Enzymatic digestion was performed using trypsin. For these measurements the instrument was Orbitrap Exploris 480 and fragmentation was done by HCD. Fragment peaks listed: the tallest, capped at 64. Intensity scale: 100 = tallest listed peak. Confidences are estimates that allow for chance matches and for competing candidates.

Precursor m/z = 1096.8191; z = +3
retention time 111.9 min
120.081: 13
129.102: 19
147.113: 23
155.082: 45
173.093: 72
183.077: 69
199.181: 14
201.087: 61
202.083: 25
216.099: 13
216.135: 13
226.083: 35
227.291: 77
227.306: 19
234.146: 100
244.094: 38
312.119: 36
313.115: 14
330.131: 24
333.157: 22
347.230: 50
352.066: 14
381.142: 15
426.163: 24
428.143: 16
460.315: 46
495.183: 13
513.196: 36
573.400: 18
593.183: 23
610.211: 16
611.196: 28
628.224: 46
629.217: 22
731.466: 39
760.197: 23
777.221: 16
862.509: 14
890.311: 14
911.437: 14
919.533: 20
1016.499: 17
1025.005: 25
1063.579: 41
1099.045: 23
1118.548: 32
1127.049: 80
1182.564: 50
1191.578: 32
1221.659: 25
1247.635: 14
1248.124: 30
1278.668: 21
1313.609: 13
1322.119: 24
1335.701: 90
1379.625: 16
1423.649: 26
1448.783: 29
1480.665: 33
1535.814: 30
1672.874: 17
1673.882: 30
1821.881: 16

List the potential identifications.
EAENSDC[Methylthio]LQGFQVC[Methylthio]HSLGGGTGSGMGTLLISK
Reliability: near certain, 99%
Alternative assignments: nothing close

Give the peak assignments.
120.081 immonium F
129.102 y1-H2O
147.113 y1
173.093 a2
183.077 b2-H2O
201.087 b2
202.083 internal-NS
216.099 internal-GGT
216.135 y2-H2O
226.083 internal-EN-H2O
234.146 y2
244.094 internal-EN
312.119 b3-H2O
330.131 b3
333.157 internal-QGF
347.230 y3
352.066 internal-SDC[Methylthio]
426.163 b4-H2O
460.315 y4
513.196 b5-H2O
573.400 y5
628.224 b6-H2O
731.466 y7
777.221 b7-H2O
862.509 y8
890.311 b8-H2O
911.437 y19^2+
919.533 y9
1016.499 y21-NH3^2+
1025.005 y21^2+
1063.579 y11
1127.049 y23^2+
1182.564 y24-NH3^2+
1221.659 y13
1278.668 y14
1313.609 y26-NH3^2+
1322.119 y26^2+
1335.701 y15
1379.625 y27^2+
1448.783 y16
1535.814 y17
1672.874 y18
1673.882 y18 iso1
1821.881 y19

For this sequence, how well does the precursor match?
Calc. m/z 1096.8203, error -1.1 ppm.

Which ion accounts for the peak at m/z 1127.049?
The m/z 1127.049 peak is y23^2+, meaning the last 23 residues (GFQVCHSLGGGTGSGMGTLLISK), charge 2+.